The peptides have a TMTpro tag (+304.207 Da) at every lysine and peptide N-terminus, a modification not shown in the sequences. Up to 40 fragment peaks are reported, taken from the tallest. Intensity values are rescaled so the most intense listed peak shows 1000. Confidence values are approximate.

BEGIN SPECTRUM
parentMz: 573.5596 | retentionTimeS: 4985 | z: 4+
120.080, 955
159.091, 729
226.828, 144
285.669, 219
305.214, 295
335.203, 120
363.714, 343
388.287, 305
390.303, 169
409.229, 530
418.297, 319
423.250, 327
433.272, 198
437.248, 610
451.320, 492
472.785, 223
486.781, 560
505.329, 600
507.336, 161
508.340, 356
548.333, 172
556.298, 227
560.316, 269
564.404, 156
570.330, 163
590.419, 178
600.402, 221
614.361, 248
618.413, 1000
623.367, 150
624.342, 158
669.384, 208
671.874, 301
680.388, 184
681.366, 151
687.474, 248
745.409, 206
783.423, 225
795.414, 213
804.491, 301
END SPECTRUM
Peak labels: 409.23 = y3 | 556.30 = y4 | 669.38 = y5 | 783.42 = y6 | 433.27 = b1 | 570.33 = b2 | 285.67 = b2^2 | 335.20 = b3^2 | 363.71 = b4^2 | 437.25 = b5^2 | 486.78 = b6^2 | 560.32 = b7^2 | 624.34 = b8^2 | 681.37 = b9^2 | 120.08 = Imm-F | 305.21 = cleaved tag
Candidate: QHVGFVFQNFNLFPHR (0.99)
PTMs: only the fixed ones | Molecular formula: C103[13C]7H156N28[15N]2O24 | Explained intensity: 41% | Bonds covered: 13 of 15 | Precursor neutral mass: 2290.209 Da

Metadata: Proteins were digested with trypsin. The experiment used Orbitrap Fusion Lumos as its mass spectrometer.